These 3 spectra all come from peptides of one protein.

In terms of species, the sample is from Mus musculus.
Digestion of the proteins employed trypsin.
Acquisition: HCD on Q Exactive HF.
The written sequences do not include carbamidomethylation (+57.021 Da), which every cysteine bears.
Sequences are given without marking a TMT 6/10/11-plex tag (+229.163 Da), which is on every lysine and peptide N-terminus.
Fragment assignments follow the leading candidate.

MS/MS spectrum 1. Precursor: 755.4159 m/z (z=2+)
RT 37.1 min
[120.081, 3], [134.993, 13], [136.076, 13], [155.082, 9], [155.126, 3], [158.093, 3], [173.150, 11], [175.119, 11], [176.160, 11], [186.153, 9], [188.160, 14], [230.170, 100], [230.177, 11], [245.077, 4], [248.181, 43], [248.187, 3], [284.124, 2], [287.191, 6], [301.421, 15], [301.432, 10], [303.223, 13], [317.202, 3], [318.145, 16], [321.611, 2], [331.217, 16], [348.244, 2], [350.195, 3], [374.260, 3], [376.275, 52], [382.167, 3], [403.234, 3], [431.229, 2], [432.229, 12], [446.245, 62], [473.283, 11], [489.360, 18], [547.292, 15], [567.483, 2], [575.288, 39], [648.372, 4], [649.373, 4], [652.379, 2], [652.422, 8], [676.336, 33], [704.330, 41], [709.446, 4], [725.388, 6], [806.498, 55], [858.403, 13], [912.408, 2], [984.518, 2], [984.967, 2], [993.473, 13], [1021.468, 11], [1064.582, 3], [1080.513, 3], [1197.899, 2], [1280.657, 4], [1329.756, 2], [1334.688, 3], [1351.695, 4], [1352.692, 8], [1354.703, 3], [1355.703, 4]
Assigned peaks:
  376.275 y1 +K
  489.360 y2 +I
  652.422 y3 +Y
  709.446 y4 +G
  806.498 y5 +P
  1064.582 y7 +EE
  331.217 b1 +T
  446.245 b2 +D
  575.288 b3 +E
  704.330 b4 +E
  858.403 b6 +PG
  1021.468 b7 +Y
  303.223 a1
  547.292 a3
  676.336 a4
  993.473 a7
  155.082 int. PG
  245.077 int. DE
  284.124 int. EPG
  318.145 int. PGY
  431.229 int. PGYI
  136.076 imm(Y)
  230.170 tag ion
Top candidate: TDEEPGYIK
P(correct): 0.99

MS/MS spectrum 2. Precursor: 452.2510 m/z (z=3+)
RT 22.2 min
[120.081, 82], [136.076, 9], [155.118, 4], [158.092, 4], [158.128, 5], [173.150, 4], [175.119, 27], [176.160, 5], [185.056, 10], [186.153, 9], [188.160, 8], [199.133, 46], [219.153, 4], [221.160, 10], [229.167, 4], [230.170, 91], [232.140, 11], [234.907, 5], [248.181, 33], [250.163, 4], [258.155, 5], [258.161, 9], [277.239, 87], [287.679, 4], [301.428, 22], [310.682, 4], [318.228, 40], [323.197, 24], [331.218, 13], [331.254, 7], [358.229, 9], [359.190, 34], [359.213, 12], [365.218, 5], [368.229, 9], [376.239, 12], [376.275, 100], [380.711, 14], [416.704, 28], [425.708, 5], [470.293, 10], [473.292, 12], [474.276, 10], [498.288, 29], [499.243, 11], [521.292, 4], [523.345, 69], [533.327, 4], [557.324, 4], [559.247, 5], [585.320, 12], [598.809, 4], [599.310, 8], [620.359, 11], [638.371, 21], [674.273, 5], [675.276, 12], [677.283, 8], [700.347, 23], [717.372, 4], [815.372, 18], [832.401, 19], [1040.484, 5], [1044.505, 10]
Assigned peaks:
  376.275 y1 +K
  523.345 y2 +F
  638.371 y3 +D
  359.213 b1 +E
  258.161 b2²⁺ +R
  717.372 b4 +SD
  359.190 b4²⁺
  832.401 b5 +D
  416.704 b5²⁺
  620.359 y3-H2O
  310.682 y3-H2O²⁺
  498.288 b2-NH3
  585.320 b3-NH3
  700.347 b4-NH3
  815.372 b5-NH3
  331.218 a1
  120.081 imm(F)
  230.170 tag ion
Top candidate: ERSDDFK
P(correct): 0.95

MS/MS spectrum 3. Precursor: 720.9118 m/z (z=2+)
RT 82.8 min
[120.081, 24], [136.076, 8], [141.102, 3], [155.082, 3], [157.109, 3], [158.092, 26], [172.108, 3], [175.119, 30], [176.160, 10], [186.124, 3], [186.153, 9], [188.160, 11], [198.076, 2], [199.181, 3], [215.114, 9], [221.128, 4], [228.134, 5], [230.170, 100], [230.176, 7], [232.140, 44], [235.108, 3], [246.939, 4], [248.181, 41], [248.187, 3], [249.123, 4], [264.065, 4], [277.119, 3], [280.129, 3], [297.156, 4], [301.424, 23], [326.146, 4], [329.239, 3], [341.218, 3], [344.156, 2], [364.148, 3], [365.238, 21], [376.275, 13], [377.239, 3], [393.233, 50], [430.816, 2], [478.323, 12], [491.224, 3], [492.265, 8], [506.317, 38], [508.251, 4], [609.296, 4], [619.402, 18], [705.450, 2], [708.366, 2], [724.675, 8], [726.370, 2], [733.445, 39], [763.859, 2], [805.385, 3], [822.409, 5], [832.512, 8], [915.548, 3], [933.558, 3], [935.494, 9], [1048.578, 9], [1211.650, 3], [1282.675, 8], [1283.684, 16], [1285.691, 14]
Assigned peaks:
  175.119 y1 +R
  232.140 y2 +G
  508.251 y4 +FE
  609.296 y5 +T
  708.366 y6 +V
  822.409 y7 +N
  935.494 y8 +I
  1048.578 y9 +L
  393.233 b1 +Y
  506.317 b2 +L
  619.402 b3 +I
  733.445 b4 +N
  832.512 b5 +V
  933.558 b6 +T
  157.109 y1-H2O
  158.092 y1-NH3
  215.114 y2-NH3
  344.156 y3-NH3
  491.224 y4-NH3
  805.385 y7-NH3
  915.548 b6-H2O
  365.238 a1
  478.323 a2
  705.450 a4
  221.128 int. TF-CO
  228.134 int. IN
  249.123 int. TF
  277.119 int. FE
  341.218 int. LIN
  120.081 imm(F)
  136.076 imm(Y)
  230.170 tag ion
Top candidate: YLINVTFEGR
P(correct): 0.90

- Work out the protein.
  Glutamate receptor ionotropic, NMDA 2B (Grin2b, Q01097).

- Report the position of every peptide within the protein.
  YLINVTFEGR (338-347), TDEEPGYIK (446-454), ERSDDFK (1157-1163).

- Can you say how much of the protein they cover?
  They cover 2% of the protein, 26 of its 1482 residues.